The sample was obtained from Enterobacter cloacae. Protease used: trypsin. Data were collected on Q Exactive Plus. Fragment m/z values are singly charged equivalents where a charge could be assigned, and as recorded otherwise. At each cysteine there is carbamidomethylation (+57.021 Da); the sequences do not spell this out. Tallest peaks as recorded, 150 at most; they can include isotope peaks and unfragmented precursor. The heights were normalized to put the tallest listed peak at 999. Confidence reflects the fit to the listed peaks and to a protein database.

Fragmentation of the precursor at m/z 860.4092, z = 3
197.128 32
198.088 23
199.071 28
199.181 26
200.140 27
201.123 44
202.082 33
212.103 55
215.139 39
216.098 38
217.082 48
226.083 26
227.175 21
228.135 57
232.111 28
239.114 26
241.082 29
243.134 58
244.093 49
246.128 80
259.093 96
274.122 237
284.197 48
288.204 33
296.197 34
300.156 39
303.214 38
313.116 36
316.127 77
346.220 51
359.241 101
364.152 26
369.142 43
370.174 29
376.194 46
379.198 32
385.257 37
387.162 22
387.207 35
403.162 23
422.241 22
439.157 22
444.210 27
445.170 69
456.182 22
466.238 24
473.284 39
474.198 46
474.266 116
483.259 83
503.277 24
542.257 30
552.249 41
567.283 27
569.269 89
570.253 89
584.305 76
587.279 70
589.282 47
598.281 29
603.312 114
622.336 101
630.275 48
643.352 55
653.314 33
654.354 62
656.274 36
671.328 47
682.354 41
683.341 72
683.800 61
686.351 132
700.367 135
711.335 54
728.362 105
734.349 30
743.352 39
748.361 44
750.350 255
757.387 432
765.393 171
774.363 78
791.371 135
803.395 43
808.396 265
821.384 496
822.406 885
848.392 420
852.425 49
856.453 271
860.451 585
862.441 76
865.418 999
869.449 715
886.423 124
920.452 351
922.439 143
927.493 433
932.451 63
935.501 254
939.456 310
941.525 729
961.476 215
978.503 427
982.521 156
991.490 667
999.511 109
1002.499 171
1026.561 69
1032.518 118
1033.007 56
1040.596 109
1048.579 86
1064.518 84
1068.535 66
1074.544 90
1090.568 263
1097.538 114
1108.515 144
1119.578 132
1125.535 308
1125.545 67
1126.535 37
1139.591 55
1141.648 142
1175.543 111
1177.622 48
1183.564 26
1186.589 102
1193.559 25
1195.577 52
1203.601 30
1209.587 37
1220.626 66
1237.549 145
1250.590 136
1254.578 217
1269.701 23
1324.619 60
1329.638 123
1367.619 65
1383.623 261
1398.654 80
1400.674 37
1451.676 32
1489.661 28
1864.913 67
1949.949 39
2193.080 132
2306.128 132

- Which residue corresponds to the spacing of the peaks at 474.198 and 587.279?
  The interval measures 113.081 and matches leucine or isoleucine (L/I), residue mass 113.084.

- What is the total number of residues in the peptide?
  It has 25 residues.

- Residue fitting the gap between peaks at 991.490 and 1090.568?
  A residue mass of 99.068, that of valine (V), matches the observed gap of 99.078.

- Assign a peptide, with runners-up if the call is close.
  ASGGNSILGELSNECVAVAM(+15.99)EDALR
How sure: very strong

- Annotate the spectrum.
  198.09 (b_3-H2O), 202.08 (SGG internal), 216.10 (b_3), 284.20 (ILG internal), 288.20 (y_2), 300.16 (LGE internal), 316.13 (SGGN internal), 359.24 (y_3), 387.16 (b_5), 444.21 (ELSN internal), 456.18 (b_6-H2O), 474.20 (b_6), 474.27 (y_4), 569.27 (b_7-H2O), 570.25 (b_7-NH3), 587.28 (b_7), 603.31 (y_5), 682.35 (b_8-H2O), 683.34 (b_8-NH3), 686.35 (y_6-CH4SO), 700.37 (b_8), 750.35 (y_6), 757.39 (b_9), 821.38 (y_7), 856.45 (y_8-CH4SO), 886.42 (b_10), 920.45 (y_8), 927.49 (y_9-CH4SO), 991.49 (y_9), 999.51 (b_11), 1026.56 (y_10-CH4SO), 1068.54 (b_12-H2O), 1090.57 (y_10), 1183.56 (b_13-NH3), 1186.59 (y_11-CH4SO), 1250.59 (y_11), 1254.58 (y_24++), 1329.64 (b_14), 1489.66 (b_15), 2193.08 (y_20)

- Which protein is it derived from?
  3-hydroxy-5-phosphonooxypentane-2,4-dione thiolase (DP202_13225, A0A330G9B0), residues 108 to 132; the same sequence is also encoded elsewhere (other genes: 1).